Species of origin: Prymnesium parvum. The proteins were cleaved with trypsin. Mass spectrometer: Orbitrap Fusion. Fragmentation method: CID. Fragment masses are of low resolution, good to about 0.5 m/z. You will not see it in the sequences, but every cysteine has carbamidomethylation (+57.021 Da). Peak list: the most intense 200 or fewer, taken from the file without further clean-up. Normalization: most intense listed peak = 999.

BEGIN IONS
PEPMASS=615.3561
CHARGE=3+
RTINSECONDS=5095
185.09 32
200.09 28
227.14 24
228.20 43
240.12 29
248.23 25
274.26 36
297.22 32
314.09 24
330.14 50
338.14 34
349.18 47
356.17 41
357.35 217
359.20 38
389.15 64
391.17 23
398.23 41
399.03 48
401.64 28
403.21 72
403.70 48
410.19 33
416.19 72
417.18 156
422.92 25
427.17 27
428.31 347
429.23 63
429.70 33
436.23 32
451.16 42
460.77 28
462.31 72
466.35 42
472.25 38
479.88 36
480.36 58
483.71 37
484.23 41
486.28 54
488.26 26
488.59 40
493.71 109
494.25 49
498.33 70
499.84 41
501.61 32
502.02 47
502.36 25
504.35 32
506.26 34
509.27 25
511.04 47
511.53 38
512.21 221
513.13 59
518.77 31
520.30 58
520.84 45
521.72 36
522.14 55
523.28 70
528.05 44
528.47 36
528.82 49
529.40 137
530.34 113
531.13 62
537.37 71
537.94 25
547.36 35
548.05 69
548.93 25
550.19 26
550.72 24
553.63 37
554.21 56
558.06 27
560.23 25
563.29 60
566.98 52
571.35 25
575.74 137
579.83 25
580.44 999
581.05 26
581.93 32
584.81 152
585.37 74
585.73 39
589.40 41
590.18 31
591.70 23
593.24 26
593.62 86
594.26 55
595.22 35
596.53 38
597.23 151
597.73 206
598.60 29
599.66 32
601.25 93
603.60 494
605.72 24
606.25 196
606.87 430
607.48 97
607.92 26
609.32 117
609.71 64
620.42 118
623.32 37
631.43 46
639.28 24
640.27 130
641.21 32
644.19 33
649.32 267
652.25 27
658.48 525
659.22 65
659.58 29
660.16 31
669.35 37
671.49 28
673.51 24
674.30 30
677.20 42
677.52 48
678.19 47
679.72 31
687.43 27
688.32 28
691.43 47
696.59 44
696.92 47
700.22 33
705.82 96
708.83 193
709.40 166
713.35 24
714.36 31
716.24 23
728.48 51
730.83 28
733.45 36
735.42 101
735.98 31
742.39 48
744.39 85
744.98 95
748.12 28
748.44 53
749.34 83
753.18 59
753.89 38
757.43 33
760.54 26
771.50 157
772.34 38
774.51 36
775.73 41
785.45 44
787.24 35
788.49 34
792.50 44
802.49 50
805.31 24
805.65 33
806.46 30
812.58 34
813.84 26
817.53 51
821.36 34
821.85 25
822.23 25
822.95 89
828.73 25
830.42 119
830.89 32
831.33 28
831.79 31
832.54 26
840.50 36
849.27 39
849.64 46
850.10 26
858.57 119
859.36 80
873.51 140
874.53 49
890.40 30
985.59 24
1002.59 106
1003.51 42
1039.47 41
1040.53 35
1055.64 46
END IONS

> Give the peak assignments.
y(3) 357.35, y(4) 428.31, y(5) 529.40, y(6) 658.48, y(7) 771.50, y(8) 858.57, y(12)²⁺ 606.87, y(16)²⁺ 830.42, b(8) 802.49, b(9) 873.51, b(10)²⁺ 493.71, b(14)²⁺ 708.83, b(15)²⁺ 744.39, b(15)-H2O²⁺ 735.42, y(4) 13C 429.23, y(7) 13C 772.34, b(9) 13C 874.53

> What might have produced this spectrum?
* IAPVHNIGALSLETAPLK: almost certain, 99%

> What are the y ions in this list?
y3, y4, y5, y6, y7, y8, y12 and y16.

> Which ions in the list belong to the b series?
b8, b9, b10, b14 and b15.

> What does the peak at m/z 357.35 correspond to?
Identity of m/z 357.35: y(3) - the last 3 residues (PLK), charge 1+.